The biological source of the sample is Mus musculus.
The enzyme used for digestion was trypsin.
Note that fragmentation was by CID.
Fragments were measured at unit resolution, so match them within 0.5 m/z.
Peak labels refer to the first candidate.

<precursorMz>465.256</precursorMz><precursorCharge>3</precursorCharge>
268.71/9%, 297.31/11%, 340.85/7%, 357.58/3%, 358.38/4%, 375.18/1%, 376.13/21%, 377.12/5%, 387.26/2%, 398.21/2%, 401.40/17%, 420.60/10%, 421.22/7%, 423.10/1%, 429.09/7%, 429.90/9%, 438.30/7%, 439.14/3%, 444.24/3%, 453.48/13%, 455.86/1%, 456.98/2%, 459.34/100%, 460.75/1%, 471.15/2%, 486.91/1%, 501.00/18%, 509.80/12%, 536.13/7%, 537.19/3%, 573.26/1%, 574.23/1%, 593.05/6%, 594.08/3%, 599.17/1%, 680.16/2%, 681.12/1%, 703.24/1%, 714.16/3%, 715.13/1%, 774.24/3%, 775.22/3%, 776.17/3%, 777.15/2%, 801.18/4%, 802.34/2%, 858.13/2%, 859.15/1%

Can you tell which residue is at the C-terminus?
The residue is lysine (K).

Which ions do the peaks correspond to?
376.13 → y1 +K[+229.1629]
536.13 → y2 +C[+57.0215]
268.71 → y2²⁺
593.05 → y3 +G
297.31 → y3²⁺
398.21 → y5²⁺ +DS
714.16 → b4
357.58 → b4²⁺
801.18 → b5 +S
401.40 → b5²⁺
429.90 → b6²⁺ +G
509.80 → b7²⁺ +C[+57.0215]
420.60 → b6-H2O²⁺
501.00 → b7-H2O²⁺ or b7-NH3²⁺
459.34 → parent-H2O³⁺
377.12 → y1 isotope
537.19 → y2 isotope
594.08 → y3 isotope
715.13 → b4 isotope
802.34 → b5 isotope

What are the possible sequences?
[+229.1629]-IQQDSGC[+57.0215]K[+229.1629]
Certainty: secure

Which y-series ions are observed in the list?
y1, y2, y3 and y5.

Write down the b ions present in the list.
b4, b5, b6 and b7.